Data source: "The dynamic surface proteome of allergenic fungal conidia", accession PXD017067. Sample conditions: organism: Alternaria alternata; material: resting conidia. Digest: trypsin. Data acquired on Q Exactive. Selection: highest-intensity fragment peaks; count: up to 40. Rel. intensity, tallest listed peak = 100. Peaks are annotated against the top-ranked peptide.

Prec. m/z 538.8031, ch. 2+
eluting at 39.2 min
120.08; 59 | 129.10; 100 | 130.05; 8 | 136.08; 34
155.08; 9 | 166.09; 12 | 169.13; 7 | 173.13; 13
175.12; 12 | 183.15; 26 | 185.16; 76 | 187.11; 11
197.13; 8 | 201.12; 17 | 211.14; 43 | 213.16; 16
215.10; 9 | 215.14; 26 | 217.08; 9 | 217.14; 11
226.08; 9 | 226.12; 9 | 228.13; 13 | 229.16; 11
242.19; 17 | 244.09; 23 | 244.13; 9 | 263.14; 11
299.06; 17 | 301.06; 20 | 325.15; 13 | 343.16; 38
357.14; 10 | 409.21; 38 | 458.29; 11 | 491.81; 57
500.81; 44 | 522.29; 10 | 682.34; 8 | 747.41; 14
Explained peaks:
185.16	a2
120.08	immonium F
343.16	internal VQD
409.21	y3
213.16	b2
166.09	y1
522.29	y4
Best candidate: LVQDVIKDF - 55%; alternatively another sequence or form - 45%